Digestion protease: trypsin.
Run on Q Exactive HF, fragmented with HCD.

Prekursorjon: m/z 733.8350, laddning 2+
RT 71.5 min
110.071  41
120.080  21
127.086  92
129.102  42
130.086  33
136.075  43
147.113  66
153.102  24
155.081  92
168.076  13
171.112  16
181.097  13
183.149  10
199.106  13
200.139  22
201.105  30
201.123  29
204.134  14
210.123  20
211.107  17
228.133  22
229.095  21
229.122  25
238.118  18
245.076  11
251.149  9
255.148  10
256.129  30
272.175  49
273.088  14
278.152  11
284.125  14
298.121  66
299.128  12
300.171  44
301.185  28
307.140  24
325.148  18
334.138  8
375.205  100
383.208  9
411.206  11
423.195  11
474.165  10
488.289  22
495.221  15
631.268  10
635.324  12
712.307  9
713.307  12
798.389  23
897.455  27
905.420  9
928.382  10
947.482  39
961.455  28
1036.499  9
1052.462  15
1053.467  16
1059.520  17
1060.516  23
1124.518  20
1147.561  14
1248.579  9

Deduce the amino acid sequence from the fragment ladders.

The precursor is at m/z 733.8350, its charge is 2+, and its neutral mass is 1465.655 Da.

y ions, from the C-terminus, starting at water plus a proton (19.018):
y1 147.113: +128.095 = K
y2 278.152: +131.039 = M
y3 375.205: +97.053 = P
y4 488.289: +113.084 = L/I
y5 635.324: +147.035 = M(+15.99)
y6 798.389: +163.065 = Y
y7 961.455: +163.066 = Y
y8 1124.518: +163.063 = Y
Remainder from the last y ion to MH+: 342.14 = an unassigned stretch

b ladder, starting at 1.007 for a proton, read from the N-terminus:
b2 155.081: +154.074 = a gap, perhaps G + P
b3 256.129: +101.048 = T

Given the precursor mass, the b ion at 256.129 and the y ion at 1124.518 break bonds that are 87.02 apart: S

Reading, N- to C-terminus: [154.074 Da]TSYYYM[+15.9949]LPMK (unresolved stretches are given as masses). Mass does not tell L from I, so L stands for either.

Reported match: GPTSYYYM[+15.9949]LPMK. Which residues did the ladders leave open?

Gap 154.074 -> GP (154.074)
Calculated mass 1465.662 Da; observed 1465.655 Da.

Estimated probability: 0.99
Annotated peaks:
  127.09 a2
  129.10 y1-H2O
  130.09 y1-NH3
  136.08 Y immonium
  147.11 y1
  155.08 b2
  171.11 internal PT-CO
  181.10 internal PT-H2O
  199.11 internal PT
  228.13 a3
  238.12 b3-H2O
  256.13 b3
  278.15 y2
  325.15 b4-H2O
  375.21 y3
  474.17 internal YYM[+15.9949]
  488.29 y4
  635.32 y5
  798.39 y6
  897.46 y7-CH4SO
  961.46 y7
  1060.52 y8-CH4SO
  1124.52 y8